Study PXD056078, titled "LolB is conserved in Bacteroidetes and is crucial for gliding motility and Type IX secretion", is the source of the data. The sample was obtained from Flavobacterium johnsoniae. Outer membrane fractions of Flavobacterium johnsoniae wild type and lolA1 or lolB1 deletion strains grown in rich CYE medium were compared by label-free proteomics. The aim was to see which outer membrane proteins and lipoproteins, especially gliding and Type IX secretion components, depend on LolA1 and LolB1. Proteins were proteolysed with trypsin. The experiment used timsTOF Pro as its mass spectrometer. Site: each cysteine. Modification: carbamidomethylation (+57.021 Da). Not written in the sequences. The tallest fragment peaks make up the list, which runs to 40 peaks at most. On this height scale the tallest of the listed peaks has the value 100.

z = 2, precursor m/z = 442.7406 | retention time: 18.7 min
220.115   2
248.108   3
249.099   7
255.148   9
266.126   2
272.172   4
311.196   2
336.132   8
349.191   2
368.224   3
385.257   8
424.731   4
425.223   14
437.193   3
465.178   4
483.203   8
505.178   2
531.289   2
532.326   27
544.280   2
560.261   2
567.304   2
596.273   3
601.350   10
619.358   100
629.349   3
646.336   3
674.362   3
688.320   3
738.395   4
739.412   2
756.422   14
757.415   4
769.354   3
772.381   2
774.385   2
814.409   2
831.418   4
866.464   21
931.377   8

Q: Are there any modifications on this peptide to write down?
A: No modifications to list.

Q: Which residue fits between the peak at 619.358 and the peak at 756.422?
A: The residue matching the gap of 137.064 is histidine (H), residue mass 137.059.

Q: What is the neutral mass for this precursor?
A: With 1.00728 as the proton mass, (m/z − 1.00728) × 2 = 883.467 Da.

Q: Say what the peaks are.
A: 249.10 -> b2-NH3, 255.15 -> y2-NH3, 266.13 -> b2, 272.17 -> y2, 336.13 -> b3-NH3, 385.26 -> y3, 483.20 -> b4-NH3, 532.33 -> y4, 601.35 -> y5-H2O, 619.36 -> y5, 756.42 -> y6

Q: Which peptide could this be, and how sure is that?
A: QHSFLPR (prob. 99%)

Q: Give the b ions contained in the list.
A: b2.

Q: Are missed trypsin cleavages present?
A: It has none.